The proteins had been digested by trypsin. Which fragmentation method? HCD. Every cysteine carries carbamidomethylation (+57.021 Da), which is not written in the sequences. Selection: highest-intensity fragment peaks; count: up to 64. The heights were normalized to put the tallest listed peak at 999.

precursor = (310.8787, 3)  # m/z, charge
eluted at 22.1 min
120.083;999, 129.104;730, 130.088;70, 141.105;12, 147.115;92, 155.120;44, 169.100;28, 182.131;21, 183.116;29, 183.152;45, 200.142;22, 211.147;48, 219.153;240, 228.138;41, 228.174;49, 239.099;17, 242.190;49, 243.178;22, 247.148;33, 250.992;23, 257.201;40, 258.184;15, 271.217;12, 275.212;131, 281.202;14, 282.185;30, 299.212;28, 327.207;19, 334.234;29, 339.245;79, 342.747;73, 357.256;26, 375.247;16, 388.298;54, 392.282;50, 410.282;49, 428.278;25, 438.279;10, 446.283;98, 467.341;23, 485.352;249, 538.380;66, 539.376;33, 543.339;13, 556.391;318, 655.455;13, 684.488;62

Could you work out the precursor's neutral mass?
Computed: 929.614 Da. Method: (m/z − 1.00728) × 3.

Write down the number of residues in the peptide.
Residue count: 8.

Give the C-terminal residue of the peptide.
K (lysine).

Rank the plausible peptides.
FVKAPLKK (confidence 99%)

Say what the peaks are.
147.115,y1
275.212,y2
388.298,y3
485.352,y4
243.178,y4 2+
556.391,y5
684.488,y6
342.747,y6 2+
392.282,y7 2+
247.148,b2
375.247,b3
446.283,b4
543.339,b5
129.104,y1-H2O
130.088,y1-NH3
257.201,y2-H2O
258.184,y2-NH3
467.341,y4-H2O
334.234,y6-NH3 2+
219.153,a2
141.105,internal AP-CO
169.100,internal AP
183.152,internal PL-CO
200.142,internal KA
211.147,internal PL
228.174,internal VK
242.190,internal LK
282.185,internal APL
299.212,internal VKA
339.245,internal PLK
410.282,internal KAPL
120.083,imm. F

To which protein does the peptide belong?
B-cell differentiation antigen CD72 (CD72, P21854), residues 12 to 19.

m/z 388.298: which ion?
Ion: y3. m/z: 388.298. Corresponds to the last 3 residues (LKK), charge 1+.

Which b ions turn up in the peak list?
b2, b3, b4 and b5.